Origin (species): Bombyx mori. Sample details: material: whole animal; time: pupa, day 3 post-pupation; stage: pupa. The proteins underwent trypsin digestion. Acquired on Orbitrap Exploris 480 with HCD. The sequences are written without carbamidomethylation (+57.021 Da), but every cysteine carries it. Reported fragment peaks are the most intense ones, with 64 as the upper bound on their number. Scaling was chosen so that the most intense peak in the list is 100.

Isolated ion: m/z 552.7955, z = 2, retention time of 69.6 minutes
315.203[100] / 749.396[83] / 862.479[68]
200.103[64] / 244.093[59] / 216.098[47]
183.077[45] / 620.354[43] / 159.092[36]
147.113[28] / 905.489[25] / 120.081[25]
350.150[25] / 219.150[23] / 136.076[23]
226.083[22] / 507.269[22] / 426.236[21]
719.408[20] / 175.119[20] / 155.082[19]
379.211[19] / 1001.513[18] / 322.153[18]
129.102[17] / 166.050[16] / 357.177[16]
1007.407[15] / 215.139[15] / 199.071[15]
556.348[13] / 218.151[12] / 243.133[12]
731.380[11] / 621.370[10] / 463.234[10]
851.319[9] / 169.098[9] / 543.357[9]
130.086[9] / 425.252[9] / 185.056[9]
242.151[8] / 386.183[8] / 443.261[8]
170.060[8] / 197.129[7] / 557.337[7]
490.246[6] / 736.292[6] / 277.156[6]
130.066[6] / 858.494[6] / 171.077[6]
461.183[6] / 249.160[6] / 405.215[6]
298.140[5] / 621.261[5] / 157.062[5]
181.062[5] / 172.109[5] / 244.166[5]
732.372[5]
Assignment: AQWYLQPAK
Confidence in the match: 99%
Modified residues: none
Formula: C53H77N13O13
Precursor error: +0.1 ppm
Intensity explained: 37%
Backbone bonds with an ion: 7 of 8
Neutral mass: 1103.576 Da
Order taken from the database: A1-Q2
Matched peaks:
315.203[100] [y3] / 749.396[83] [unknown] / 862.479[68] [unknown]
200.103[64] [b2] / 244.093[59] [unknown] / 216.098[47] [unknown]
183.077[45] [b2-NH3] / 620.354[43] [unknown] / 159.092[36] [immonium W]
147.113[28] [y1] / 905.489[25] [y7] / 120.081[25] [unknown]
350.150[25] [unknown] / 219.150[23] [unknown] / 136.076[23] [immonium Y]
226.083[22] [unknown] / 507.269[22] [unknown] / 426.236[21] [y4-NH3]
719.408[20] [y6] / 175.119[20] [unknown] / 155.082[19] [unknown]
379.211[19] [unknown] / 1001.513[18] [unknown] / 322.153[18] [unknown]
129.102[17] [y1-H2O] / 166.050[16] [unknown] / 357.177[16] [unknown]
1007.407[15] [unknown] / 215.139[15] [unknown] / 199.071[15] [unknown]
556.348[13] [y5] / 218.151[12] [y2] / 243.133[12] [unknown]
731.380[11] [unknown] / 621.370[10] [unknown] / 463.234[10] [internal-WYL]
851.319[9] [unknown] / 169.098[9] [unknown] / 543.357[9] [unknown]
130.086[9] [y1-NH3] / 425.252[9] [y4-H2O] / 185.056[9] [unknown]
242.151[8] [unknown] / 386.183[8] [b3] / 443.261[8] [y4]
170.060[8] [unknown] / 197.129[7] [unknown] / 557.337[7] [unknown]
490.246[6] [unknown] / 736.292[6] [unknown] / 277.156[6] [unknown]
130.066[6] [unknown] / 858.494[6] [unknown] / 171.077[6] [unknown]
461.183[6] [unknown] / 249.160[6] [unknown] / 405.215[6] [internal-YLQ]
298.140[5] [unknown] / 621.261[5] [unknown] / 157.062[5] [unknown]
181.062[5] [unknown] / 172.109[5] [a2] / 244.166[5] [unknown]
732.372[5] [unknown]